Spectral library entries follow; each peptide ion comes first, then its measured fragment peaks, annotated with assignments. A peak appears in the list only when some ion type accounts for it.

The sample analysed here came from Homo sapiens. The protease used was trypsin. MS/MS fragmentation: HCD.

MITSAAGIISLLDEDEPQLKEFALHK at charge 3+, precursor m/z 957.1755
Mz=2011.989, int=0.07, annotation=y17
Mz=1698.798, int=0.07, annotation=y14
Mz=1339.733, int=0.05, annotation=y11
Mz=1313.189, int=0.08, annotation=y24++
Mz=1262.661, int=0.05, annotation=y23++
Mz=1210.672, int=0.21, annotation=y10
Mz=1183.617, int=0.15, annotation=y21++
Mz=1148.104, int=0.24, annotation=y20++
Mz=1063.045, int=0.20, annotation=y18++
Mz=1006.516, int=0.34, annotation=y17++
Mz=872.502, int=0.05, annotation=y7
Mz=849.920, int=0.05, annotation=y14++
Mz=744.399, int=0.13, annotation=y6
Mz=632.300, int=0.08, annotation=b7
Mz=615.352, int=0.05, annotation=y5
Mz=486.236, int=0.06, annotation=b5-H2O
Mz=346.177, int=0.09, annotation=b3
Mz=284.170, int=0.15, annotation=y2
Mz=245.131, int=0.46, annotation=b2
Mz=226.117, int=0.05, annotation=internal PQ
Mz=217.136, int=1.00, annotation=a2
Mz=201.122, int=0.07, annotation=internal IS
Mz=200.104, int=0.06, annotation=internal AAG
Mz=171.112, int=0.05, annotation=internal GI
Mz=159.076, int=0.05, annotation=internal SA
Mz=147.112, int=0.15, annotation=y1
Mz=129.102, int=0.26, annotation=y1-H2O
Mz=120.081, int=0.33, annotation=immonium F
Mz=110.071, int=0.27, annotation=immonium H
Mz=104.053, int=0.13, annotation=immonium M
Mz=101.071, int=0.05, annotation=immonium Q
Estimated probability: 99%

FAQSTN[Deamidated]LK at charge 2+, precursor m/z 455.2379
Mz=762.399, int=0.21, annotation=y7
Mz=691.361, int=0.23, annotation=y6
Mz=674.335, int=0.16, annotation=y6-NH3
Mz=673.352, int=0.10, annotation=y6-H2O
Mz=563.304, int=0.23, annotation=y5
Mz=476.270, int=0.03, annotation=y4
Mz=446.230, int=0.07, annotation=precursor-H2O++
Mz=432.172, int=0.03, annotation=internal QSTN[Deamidated]
Mz=375.224, int=0.04, annotation=y3
Mz=347.171, int=0.03, annotation=b3
Mz=337.179, int=0.07, annotation=y6-H2O++
Mz=304.114, int=0.03, annotation=internal STN[Deamidated]
Mz=260.197, int=0.25, annotation=y2
Mz=219.113, int=0.24, annotation=b2
Mz=217.082, int=0.06, annotation=internal TN[Deamidated]
Mz=200.103, int=0.04, annotation=internal AQ
Mz=199.072, int=0.05, annotation=internal TN[Deamidated]-H2O
Mz=191.118, int=0.53, annotation=a2
Mz=189.087, int=0.03, annotation=internal ST
Mz=147.113, int=0.19, annotation=y1
Mz=130.086, int=0.05, annotation=y1-NH3
Mz=129.102, int=0.18, annotation=y1-H2O
Mz=120.081, int=1.00, annotation=immonium F
Mz=101.071, int=0.20, annotation=immonium Q
Mz=86.097, int=0.13, annotation=immonium L/I
Mz=84.081, int=0.07, annotation=immonium K-NH3
Mz=84.045, int=0.08, annotation=immonium Q-NH3
Mz=74.061, int=0.03, annotation=immonium T
Estimated probability: 99%